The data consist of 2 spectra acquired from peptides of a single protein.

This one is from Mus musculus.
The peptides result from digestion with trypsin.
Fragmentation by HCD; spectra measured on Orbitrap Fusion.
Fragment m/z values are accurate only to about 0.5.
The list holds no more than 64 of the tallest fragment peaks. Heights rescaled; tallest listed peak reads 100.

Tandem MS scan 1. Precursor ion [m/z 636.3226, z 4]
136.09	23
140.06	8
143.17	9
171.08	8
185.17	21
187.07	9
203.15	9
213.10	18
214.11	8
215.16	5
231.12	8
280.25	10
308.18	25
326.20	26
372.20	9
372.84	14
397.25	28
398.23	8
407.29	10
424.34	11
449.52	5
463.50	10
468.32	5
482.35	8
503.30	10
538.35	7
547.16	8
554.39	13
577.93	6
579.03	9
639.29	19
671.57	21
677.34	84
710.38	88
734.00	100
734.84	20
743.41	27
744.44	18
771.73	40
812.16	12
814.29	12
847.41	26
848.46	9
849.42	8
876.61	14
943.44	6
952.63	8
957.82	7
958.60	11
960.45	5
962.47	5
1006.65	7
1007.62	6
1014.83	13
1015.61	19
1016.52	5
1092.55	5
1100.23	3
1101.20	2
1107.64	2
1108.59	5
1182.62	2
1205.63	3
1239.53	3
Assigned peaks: [(503.30, "y4"), (847.41, "y7 +TNE"), (424.34, "y7²⁺"), (960.45, "y8 +L"), (1107.64, "y9 +F"), (554.39, "y9²⁺"), (812.16, "y13²⁺"), (876.61, "y14²⁺ +E"), (639.29, "y15³⁺ +Y"), (1014.83, "y16²⁺ +N"), (677.34, "y16³⁺"), (710.38, "y17³⁺ +V"), (1100.23, "y18²⁺ +A"), (734.00, "y18³⁺"), (771.73, "y19³⁺ +L"), (231.12, "b2 +ET"), (372.20, "y3-H2O"), (943.44, "y8-NH3"), (213.10, "b2-H2O"), (326.20, "b3-H2O"), (397.25, "b4-H2O"), (203.15, "a2"), (136.09, "imm Y"), (398.23, "b4-H2O+i")]
ID: ETLAVNYEKEEEFLTNELSRK (secure, 99%)

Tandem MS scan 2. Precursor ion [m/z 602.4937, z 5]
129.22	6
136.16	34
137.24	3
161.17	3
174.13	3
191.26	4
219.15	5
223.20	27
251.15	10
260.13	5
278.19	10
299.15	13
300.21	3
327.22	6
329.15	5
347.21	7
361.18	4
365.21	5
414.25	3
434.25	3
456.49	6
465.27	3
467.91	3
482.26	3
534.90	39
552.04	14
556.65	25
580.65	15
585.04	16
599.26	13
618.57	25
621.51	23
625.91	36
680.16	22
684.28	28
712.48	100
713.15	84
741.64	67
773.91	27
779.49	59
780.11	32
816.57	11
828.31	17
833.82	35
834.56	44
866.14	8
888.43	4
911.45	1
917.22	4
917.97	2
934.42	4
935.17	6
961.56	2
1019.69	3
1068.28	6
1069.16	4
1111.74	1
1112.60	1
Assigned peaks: [(713.15, "y6"), (618.57, "y12²⁺"), (684.28, "y13²⁺ +M"), (816.57, "y15²⁺ +QH"), (866.14, "y16²⁺ +V"), (934.42, "y17²⁺ +H"), (1019.69, "y19²⁺ +GL"), (680.16, "y19³⁺"), (1068.28, "y20²⁺ +P"), (712.48, "y20³⁺"), (741.64, "y21³⁺ +S"), (779.49, "y22³⁺ +N"), (833.82, "y23³⁺ +Y"), (917.22, "y25³⁺ +SY"), (129.22, "b2 +AG"), (260.13, "b3 +M"), (347.21, "b4 +S"), (329.15, "b4-H2O"), (482.26, "a5"), (599.26, "parent-H2O⁵⁺"), (136.16, "imm Y")]
ID: AGMSYYNSPGLHVQHMGASHGITRPSPR (secure, 99%)

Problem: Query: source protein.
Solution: Coiled-coil domain-containing protein 6 (Ccdc6, D3YZP9).

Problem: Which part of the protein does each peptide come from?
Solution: ETLAVNYEKEEEFLTNELSRK (121-141), AGMSYYNSPGLHVQHMGASHGITRPSPR (381-408).

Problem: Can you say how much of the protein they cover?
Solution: The sequence coverage is 49 of 469 residues, equal to 10%.